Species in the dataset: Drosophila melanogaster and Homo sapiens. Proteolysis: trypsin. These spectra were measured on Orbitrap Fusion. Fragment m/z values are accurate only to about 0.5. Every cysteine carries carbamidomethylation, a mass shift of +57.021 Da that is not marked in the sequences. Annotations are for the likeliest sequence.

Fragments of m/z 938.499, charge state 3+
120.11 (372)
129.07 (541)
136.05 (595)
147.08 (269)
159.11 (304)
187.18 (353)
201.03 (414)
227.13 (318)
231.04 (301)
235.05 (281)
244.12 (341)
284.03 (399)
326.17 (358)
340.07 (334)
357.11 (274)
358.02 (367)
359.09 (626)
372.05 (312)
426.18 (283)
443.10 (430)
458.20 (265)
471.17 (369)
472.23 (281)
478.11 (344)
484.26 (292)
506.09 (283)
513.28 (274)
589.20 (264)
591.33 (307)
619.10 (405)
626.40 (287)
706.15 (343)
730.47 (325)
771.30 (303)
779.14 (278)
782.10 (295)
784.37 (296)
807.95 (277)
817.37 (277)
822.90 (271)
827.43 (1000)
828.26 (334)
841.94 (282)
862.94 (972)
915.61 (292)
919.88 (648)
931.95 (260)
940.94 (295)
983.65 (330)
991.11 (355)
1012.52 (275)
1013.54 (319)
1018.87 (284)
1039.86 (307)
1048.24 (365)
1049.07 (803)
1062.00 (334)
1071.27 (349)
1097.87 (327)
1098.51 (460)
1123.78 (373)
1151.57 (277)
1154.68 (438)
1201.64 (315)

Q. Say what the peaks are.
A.
| m/z | ion |
|---|---|
| 120.11 | immonium F |
| 129.07 | y(1)-18 |
| 147.08 | y(1) |
| 231.04 | b(2) |
| 244.12 | y(2) |
| 359.09 | b(3) |
| 506.09 | b(4) |
| 513.28 | y(4) |
| 619.10 | b(5) |
| 779.14 | y(14)^2 |
| 784.37 | y(7) |
| 827.43 | y(15)^2 |
| 862.94 | y(16)^2 |
| 919.88 | y(17)^2 |
| 1098.51 | y(20)^2 |
| 1151.57 | b(21)^2 |
| 1154.68 | y(21)^2 |
| 1201.64 | y(11) |

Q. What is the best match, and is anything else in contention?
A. {"TEQFLVEEIAPLELGEACTAVLRPK": 0.99}

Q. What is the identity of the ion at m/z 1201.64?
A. m/z 1201.64 represents y(11), namely the last 11 residues (GEACTAVLRPK), charge 1+.